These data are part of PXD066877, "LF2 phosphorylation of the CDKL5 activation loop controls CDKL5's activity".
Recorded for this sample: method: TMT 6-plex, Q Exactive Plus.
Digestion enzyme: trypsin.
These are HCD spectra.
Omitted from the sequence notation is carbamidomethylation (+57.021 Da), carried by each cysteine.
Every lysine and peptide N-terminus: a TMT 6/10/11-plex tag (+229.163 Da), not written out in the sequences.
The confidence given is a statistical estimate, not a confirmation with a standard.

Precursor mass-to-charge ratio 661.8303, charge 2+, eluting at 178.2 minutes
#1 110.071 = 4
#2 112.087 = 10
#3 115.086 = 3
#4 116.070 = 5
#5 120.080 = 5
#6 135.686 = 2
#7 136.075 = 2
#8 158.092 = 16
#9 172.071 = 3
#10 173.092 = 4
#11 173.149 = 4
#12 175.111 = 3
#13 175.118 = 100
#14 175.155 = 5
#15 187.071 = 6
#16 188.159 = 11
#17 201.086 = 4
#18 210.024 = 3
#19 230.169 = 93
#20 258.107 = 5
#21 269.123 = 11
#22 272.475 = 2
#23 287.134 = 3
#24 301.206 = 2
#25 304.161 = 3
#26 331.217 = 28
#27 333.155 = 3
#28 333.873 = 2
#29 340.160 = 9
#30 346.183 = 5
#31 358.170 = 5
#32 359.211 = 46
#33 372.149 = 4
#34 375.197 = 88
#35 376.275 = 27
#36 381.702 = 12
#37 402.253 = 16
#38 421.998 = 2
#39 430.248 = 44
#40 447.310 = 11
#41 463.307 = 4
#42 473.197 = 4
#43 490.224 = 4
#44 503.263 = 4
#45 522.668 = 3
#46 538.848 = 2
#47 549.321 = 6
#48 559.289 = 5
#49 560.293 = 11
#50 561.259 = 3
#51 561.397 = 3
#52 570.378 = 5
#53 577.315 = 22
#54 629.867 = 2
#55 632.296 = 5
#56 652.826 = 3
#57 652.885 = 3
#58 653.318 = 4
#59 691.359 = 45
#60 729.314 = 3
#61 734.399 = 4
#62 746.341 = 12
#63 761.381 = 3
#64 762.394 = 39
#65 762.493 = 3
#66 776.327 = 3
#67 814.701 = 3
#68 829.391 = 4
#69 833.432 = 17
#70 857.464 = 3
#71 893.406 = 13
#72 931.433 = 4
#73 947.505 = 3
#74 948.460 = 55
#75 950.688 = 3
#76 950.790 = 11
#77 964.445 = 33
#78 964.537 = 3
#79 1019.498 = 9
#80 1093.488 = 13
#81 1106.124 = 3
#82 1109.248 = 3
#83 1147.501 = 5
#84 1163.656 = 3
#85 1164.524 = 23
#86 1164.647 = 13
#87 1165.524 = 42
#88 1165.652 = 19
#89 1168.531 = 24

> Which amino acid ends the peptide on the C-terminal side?
R, arginine.

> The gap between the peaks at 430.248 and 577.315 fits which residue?
Between the peaks lies a gap of 147.067, matching phenylalanine (F), for which the residue mass is 147.068.

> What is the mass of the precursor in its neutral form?
1321.646 Da, obtained as 2 × (m/z − 1.00728).

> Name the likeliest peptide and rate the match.
  EAFNAADAER | 0.99

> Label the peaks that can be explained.
175.118 [y1], 230.169 [intact tag], 375.197 [y3], 948.460 [b7], 359.211 [b1], 691.359 [b4], 430.248 [b2], 762.394 [b5], 964.445 [y9], 331.217 [a1], 577.315 [b3], 833.432 [b6], 158.092 [y1-NH3], 402.253 [a2], 893.406 [y8], 746.341 [y7], 112.087 [immonium R-NH3], 1019.498 [b8], 187.071 [int AD], 549.321 [a3], 632.296 [y6], 358.170 [y3-NH3], 120.080 [immonium F], 258.107 [int AAD], 201.086 [int AE], 734.399 [a5], 372.149 [int NAAD], 173.092 [int AE-CO], 931.433 [b7-NH3], 490.224 [y4], 653.318 [prec-NH3(2+)], 473.197 [y4-NH3], 287.134 [y2-NH3], 561.259 [y5], 304.161 [y2], 729.314 [y7-NH3], 652.826 [prec-H2O(2+)], 333.155 [int AFN]

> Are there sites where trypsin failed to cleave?
Missed cleavages: none.